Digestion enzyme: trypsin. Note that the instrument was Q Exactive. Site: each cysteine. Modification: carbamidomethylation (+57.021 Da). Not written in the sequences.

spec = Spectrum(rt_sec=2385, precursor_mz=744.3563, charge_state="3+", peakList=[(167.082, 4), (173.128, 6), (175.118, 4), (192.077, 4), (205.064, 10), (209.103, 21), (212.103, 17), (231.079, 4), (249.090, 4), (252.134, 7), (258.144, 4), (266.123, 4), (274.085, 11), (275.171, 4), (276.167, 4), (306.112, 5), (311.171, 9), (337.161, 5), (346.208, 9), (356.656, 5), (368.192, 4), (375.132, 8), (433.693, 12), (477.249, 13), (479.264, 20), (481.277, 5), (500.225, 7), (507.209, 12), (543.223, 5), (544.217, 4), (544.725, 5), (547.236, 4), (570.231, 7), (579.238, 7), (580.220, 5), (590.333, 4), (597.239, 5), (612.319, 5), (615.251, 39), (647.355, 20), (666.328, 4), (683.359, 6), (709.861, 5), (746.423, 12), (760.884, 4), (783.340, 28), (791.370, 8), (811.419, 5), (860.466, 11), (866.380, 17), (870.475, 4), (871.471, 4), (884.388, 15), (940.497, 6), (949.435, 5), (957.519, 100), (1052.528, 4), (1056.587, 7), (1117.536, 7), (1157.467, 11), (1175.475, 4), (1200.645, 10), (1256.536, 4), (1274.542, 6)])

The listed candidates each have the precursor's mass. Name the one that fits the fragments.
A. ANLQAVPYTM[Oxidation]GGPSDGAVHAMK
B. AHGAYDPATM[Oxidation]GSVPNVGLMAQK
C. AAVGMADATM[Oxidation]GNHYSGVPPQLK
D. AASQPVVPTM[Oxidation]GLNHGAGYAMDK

(B)
Compare the matched b and y ions: 0 for A, 22 for B, 0 for C and 1 for D.

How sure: 0.99
Peak annotations: 957.519: y9, 615.251: b6, 783.340: b8, 209.103: b2, 479.264: y9++, 647.355: y6, 212.103: internal PN, 866.380: b9-H2O, 884.388: b9, 477.249: y4, 433.693: b9-H2O++, 507.209: b10-H2O++, 746.423: y7, 860.466: y8, 1157.467: b12-H2O, 1200.645: y12, 205.064: internal M[Oxidation]G, 346.208: y3, 311.171: internal VPN, 500.225: b5, 1056.587: y10, 579.238: b12-H2O++, 940.497: y9-NH3, 1274.542: b13, 356.656: b7++, 544.725: b11++, 597.239: b6-H2O, 337.161: b4, 612.319: internal PNVGLM, 481.277: internal PNVGL, 306.112: internal TM[Oxidation]G, 266.123: b3, 249.090: internal TM[Oxidation], 1256.536: b13-H2O, 368.192: internal PNVG, 1175.475: b12, 258.144: y2-NH3, 231.079: internal TM[Oxidation]-H2O, 590.333: y5, 275.171: y2